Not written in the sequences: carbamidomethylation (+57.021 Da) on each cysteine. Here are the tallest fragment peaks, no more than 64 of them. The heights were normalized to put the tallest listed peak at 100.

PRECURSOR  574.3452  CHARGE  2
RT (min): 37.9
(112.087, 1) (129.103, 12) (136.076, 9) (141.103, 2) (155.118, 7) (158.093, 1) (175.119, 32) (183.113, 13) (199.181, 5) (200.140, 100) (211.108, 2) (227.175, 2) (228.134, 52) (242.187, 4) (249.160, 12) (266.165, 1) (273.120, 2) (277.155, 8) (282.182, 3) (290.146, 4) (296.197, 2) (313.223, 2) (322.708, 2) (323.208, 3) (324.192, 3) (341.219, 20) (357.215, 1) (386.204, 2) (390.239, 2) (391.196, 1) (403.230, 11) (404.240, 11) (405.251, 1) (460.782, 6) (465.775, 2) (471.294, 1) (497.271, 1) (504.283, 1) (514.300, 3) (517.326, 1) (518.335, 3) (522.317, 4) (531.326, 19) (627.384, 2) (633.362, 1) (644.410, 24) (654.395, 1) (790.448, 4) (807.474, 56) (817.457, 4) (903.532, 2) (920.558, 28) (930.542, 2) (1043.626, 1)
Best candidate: NLIYLKLDR (firm)
Elemental formula: C53H90N14O14
Precursor error: -0.2 ppm
Intensity explained: 89%
Neutral mass: 1146.676 Da
Stretches of unproven order: none
Annotation:
ion	m/z
imm(R-NH3)	112.087
imm(Y)	136.076
y_1-NH3	158.093
y_1	175.119
internal-LI-CO	199.181
a_2	200.140
b_2-NH3	211.108
internal-LI	227.175
b_2	228.134
internal-LK	242.187
internal-IY-CO	249.160
y_4^2	266.165
y_2-NH3	273.120
internal-IY	277.155
y_2	290.146
a_3	313.223
y_5^2	322.708
b_3-H2O	323.208
b_3-NH3	324.192
b_3	341.219
internal-KLD	357.215
y_3-NH3	386.204
internal-LIY	390.239
y_3	403.230
y_6^2	404.240
internal-YLK	405.251
y_7^2	460.782
b_4	504.283
y_4-NH3	514.300
y_8^2	517.326
internal-IYLK	518.335
y_4	531.326
y_5-NH3	627.384
y_5	644.410
y_6-NH3	790.448
y_6	807.474
y_7-NH3	903.532
y_7	920.558

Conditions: Sample conditions: run type: standard. Fragmentation was carried out by HCD. Origin: chemical peptide synthesis.